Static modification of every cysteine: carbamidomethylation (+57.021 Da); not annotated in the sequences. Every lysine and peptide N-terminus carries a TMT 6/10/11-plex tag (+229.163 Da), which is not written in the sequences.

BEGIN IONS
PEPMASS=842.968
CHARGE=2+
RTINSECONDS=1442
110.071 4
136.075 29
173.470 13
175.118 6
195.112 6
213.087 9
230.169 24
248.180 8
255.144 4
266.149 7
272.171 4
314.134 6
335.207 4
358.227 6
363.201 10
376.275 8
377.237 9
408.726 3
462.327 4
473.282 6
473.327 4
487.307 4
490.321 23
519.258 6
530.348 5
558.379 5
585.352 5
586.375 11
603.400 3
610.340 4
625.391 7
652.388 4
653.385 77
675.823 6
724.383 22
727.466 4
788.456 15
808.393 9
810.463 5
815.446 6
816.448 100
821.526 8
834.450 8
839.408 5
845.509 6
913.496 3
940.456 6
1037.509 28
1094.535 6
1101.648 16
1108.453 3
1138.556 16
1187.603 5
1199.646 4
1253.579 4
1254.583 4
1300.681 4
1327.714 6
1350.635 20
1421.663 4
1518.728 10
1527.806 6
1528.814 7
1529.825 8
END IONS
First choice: QQGMNISAQLLPR
Estimated probability: 0.90
Other candidates: none found
PTMs: only the fixed ones
Calculated mass: 1683.9293 Da
Cleavages seen: 6 of 12
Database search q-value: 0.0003
Source protein: Large ribosomal subunit protein mL53 (CTHT_0054280, G0SBP2)
Residues: 36-48
Species: Chaetomium thermophilum
Residues whose order the peaks leave open: G3-Q9
Peak identities: 230.169 cleaved tag; 834.450 p-NH3(2+); 358.227 b1; 175.118 y1; 1327.714 y12; 1187.603 b9; 1199.646 y11; 272.171 y2; 255.144 y2-NH3; 1300.681 b10
Looks chimeric with: FLYYPPPAPDTPTDNHANIR [z=3] - 473.282 y4; 490.321 b2; 610.340 y5; 653.385 b3; 724.383 y6; 816.448 b4; 839.408 y7; 913.496 b5; 940.456 y8; 1037.509 y9; 1138.556 y10; 1253.579 y11; 1350.635 y12; 1421.663 y13; 1518.728 y14

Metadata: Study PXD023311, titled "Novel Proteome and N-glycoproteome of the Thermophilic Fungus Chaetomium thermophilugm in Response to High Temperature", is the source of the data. The biological material was derived from Thermochaetoides thermophila. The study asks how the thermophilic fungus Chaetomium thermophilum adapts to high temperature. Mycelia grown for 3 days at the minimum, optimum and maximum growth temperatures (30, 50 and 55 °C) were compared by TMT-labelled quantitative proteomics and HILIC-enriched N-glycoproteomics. Recorded for this sample: strain: CGMCC 3.17990; material: mycelium; medium: CCM medium; time: 3 days growth; temperature: 30, 50 and 55 °C mixed in one TMT set; fraction: 7. Digested with trypsin. MS2 spectra: HCD, acquired on Q Exactive Plus.